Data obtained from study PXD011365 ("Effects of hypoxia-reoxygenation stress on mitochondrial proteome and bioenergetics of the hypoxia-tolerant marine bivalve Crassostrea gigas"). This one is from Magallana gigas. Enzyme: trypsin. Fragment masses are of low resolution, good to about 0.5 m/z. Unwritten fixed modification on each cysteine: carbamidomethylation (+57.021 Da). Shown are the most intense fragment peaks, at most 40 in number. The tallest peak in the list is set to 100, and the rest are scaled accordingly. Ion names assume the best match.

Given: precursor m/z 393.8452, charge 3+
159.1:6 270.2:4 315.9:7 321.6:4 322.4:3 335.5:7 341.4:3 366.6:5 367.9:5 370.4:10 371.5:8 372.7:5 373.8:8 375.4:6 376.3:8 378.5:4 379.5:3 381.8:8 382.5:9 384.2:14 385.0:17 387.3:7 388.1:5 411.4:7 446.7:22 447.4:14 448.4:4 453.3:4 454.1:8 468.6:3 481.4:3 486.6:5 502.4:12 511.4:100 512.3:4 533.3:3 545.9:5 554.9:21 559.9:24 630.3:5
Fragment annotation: 411.4 y_7++; 446.7 y_8++ +A; 511.4 y_9++ +E; 554.9 y_10++ +S; 370.4 y_10+++; 159.1 b_2 +AS; 502.4 y_9-H2O++
Top candidate: ASEAM[Oxidation]AFHGSR
Confidence: strong, 90%
Runners-up: n/a
Mods: oxidation on M5; Chemical formula: C48H74N16O17S; Calculated mass: 1178.5139 Da; Error: -0.1 ppm; Explained intensity: 45%; Cleavages seen: 4 of 10; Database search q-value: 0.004; Order taken from the database: M5-R11